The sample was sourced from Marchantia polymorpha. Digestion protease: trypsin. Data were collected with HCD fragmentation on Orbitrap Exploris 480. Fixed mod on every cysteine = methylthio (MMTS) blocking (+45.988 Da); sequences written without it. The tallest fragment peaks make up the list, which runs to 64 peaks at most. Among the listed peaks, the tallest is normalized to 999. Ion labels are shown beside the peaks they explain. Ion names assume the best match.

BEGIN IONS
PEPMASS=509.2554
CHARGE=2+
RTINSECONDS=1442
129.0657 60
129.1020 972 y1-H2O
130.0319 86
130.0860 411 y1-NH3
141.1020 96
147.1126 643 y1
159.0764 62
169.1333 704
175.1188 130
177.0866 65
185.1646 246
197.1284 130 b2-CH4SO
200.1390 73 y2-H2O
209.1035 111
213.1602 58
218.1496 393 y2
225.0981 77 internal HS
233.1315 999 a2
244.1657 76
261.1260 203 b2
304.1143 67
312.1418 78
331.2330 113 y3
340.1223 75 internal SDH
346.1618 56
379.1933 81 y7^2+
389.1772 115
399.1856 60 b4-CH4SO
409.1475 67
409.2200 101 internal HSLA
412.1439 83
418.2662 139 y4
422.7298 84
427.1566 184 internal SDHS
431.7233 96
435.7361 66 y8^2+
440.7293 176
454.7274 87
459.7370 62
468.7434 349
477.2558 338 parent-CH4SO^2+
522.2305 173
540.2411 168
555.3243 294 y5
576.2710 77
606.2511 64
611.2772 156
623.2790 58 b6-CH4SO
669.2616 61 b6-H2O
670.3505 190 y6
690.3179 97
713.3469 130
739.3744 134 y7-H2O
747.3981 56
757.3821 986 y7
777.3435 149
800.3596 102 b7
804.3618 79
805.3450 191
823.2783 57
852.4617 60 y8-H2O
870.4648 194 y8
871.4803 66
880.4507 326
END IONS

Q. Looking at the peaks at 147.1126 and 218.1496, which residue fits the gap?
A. The separation is 71.0370, consistent with alanine (A) at residue mass 71.0371.

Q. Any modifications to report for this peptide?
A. Yes. What should be reported: oxidation on M1.

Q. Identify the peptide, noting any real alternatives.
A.
1) M(ox)LSDHSLAK	very strong, 99%

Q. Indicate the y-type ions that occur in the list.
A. y1, y2, y3, y4, y5, y6, y7 and y8.

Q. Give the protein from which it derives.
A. Uncharacterized protein (AXG93_793s1010, A0A176W265), residues 155 to 163 (not unique: other genes encoding it, 1).